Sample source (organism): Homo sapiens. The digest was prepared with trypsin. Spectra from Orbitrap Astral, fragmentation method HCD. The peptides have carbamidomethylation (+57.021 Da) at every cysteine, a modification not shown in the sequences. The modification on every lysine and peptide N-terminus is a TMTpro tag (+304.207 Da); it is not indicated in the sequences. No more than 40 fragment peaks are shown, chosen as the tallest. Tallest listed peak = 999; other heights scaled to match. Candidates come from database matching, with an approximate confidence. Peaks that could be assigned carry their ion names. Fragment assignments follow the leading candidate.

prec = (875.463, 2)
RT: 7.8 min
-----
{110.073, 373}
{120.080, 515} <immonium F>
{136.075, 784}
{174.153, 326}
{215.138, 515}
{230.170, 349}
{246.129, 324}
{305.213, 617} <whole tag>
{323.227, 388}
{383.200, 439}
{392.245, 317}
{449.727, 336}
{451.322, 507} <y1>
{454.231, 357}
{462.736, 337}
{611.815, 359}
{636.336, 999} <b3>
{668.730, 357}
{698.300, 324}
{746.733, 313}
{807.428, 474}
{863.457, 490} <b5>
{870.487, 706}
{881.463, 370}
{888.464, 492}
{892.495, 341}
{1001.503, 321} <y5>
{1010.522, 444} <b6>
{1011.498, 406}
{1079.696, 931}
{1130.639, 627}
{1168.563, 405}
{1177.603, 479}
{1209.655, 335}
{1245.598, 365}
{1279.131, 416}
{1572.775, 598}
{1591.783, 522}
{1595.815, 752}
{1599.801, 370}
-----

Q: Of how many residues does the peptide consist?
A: Residues: 9.

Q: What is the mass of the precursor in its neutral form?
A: Subtract 1.00728 from the m/z and multiply the result by 2: 1748.911 Da.

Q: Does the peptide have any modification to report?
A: No, none.

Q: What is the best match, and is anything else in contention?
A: EAMLNFCEK [0.98]

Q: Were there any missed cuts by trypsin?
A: No, none.

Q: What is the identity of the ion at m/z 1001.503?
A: The peak at m/z 1001.503 belongs to y5, i.e. the last 5 residues (NFCEK), charge 1+.

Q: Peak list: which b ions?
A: b3, b5 and b6.

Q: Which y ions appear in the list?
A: y1 and y5.